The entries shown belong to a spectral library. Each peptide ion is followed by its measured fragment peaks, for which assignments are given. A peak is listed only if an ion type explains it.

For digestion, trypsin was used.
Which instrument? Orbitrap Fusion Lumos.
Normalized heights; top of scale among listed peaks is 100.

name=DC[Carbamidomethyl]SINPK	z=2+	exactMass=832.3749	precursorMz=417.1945
moz 129.101 h 23 ann y1-H2O+
moz 130.086 h 8 ann y1-NH3+
moz 147.112 h 23 ann y1+
moz 226.155 h 14 ann y2-H2O+
moz 244.165 h 100 ann y2+
moz 248.070 h 6 ann a2+
moz 276.065 h 9 ann b2+
moz 315.165 h 6 ann int(SIN)
moz 341.180 h 13 ann y3-NH3+
moz 358.207 h 41 ann y3+
moz 471.289 h 13 ann y4+
moz 558.324 h 80 ann y5+
$$$$
Estimated probability: 98%

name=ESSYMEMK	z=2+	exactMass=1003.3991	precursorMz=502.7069
moz 102.055 h 15 ann a1+
moz 104.052 h 9 ann imm. M
moz 129.102 h 30 ann y1-H2O+
moz 130.086 h 15 ann y1-NH3+
moz 136.075 h 97 ann imm. Y
moz 147.113 h 42 ann y1+
moz 189.086 h 12 ann a2+
moz 199.071 h 16 ann b2-H2O+
moz 217.081 h 7 ann b2+
moz 223.107 h 36 ann int(SY-CO)
moz 233.094 h 7 ann int(ME-CO)
moz 251.101 h 10 ann int(SY)
moz 261.090 h 29 ann int(ME)
moz 278.152 h 78 ann y2+
moz 286.101 h 7 ann b3-H2O+
moz 382.139 h 5 ann int(SYM)
moz 389.184 h 47 ann y3-H2O+
moz 392.129 h 6 ann int(MEM)
moz 407.195 h 29 ann y3+
moz 424.151 h 9 ann int(YME)
moz 449.164 h 21 ann b4-H2O+
moz 511.180 h 5 ann int(SYME)
moz 538.235 h 100 ann y4+
moz 580.204 h 4 ann b5-H2O+
moz 701.297 h 43 ann y5+
moz 770.318 h 4 ann y6-H2O+
moz 788.327 h 31 ann y6+
moz 875.358 h 13 ann y7+
$$$$
Estimated probability: 99%

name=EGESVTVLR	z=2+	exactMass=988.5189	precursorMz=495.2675
moz 102.055 h 14 ann a1+
moz 159.076 h 2 ann a2+
moz 159.112 h 5 ann int(SV-CO)
moz 169.060 h 15 ann b2-H2O+
moz 169.096 h 1 ann int(SV-H2O)
moz 173.128 h 2 ann int(VT-CO)
moz 175.119 h 13 ann y1+
moz 187.071 h 7 ann b2+
moz 187.107 h 2 ann int(SV)
moz 189.087 h 2 ann int(ES-CO)
moz 199.072 h 6 ann int(ES-H2O)
moz 201.122 h 4 ann int(VT)
moz 217.081 h 5 ann int(ES)
moz 271.174 h 5 ann y2-NH3+
moz 288.203 h 14 ann y2+
moz 298.102 h 11 ann b3-H2O+
moz 316.117 h 2 ann b3+
moz 385.136 h 12 ann b4-H2O+
moz 387.220 h 1 ann int(SVTV)
moz 387.271 h 15 ann y3+
moz 471.289 h 1 ann y4-NH3+
moz 488.318 h 100 ann y4+
moz 585.249 h 1 ann b6-H2O+
moz 587.385 h 27 ann y5+
moz 656.405 h 5 ann y6-H2O+
moz 674.419 h 46 ann y6+
moz 785.448 h 2 ann y7-H2O+
moz 803.458 h 10 ann y7+
moz 860.484 h 10 ann y8+
$$$$
Estimated probability: 99%

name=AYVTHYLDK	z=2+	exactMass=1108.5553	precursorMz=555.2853
moz 110.071 h 12 ann imm. H
moz 129.102 h 10 ann y1-H2O+
moz 130.086 h 8 ann y1-NH3+
moz 136.076 h 58 ann imm. Y
moz 147.113 h 13 ann y1+
moz 173.128 h 4 ann int(VT-CO)
moz 183.112 h 3 ann int(VT-H2O)
moz 201.123 h 5 ann int(VT)
moz 207.112 h 100 ann a2+
moz 235.107 h 55 ann b2+
moz 239.113 h 12 ann int(TH)
moz 262.138 h 19 ann y2+
moz 301.129 h 7 ann int(HY)
moz 334.174 h 4 ann b3+
moz 338.179 h 15 ann y5++
moz 364.183 h 3 ann int(YVT)
moz 375.224 h 11 ann y3+
moz 388.700 h 8 ann y6++
moz 402.176 h 18 ann int(THY)
moz 414.212 h 3 ann int(HYL)
moz 435.222 h 3 ann b4+
moz 501.245 h 15 ann int(YVTH)
moz 515.263 h 6 ann int(THYL)
moz 521.264 h 3 ann y4-NH3+
moz 529.239 h 7 ann int(HYLD)
moz 538.286 h 33 ann y4+
moz 657.335 h 4 ann y5-H2O+
moz 675.345 h 30 ann y5+
moz 735.345 h 10 ann b6+
moz 758.379 h 5 ann y6-H2O+
moz 776.392 h 77 ann y6+
moz 857.450 h 7 ann y7-H2O+
moz 875.460 h 72 ann y7+
moz 963.450 h 4 ann b8+
moz 1038.526 h 13 ann y8+
$$$$
Estimated probability: 99%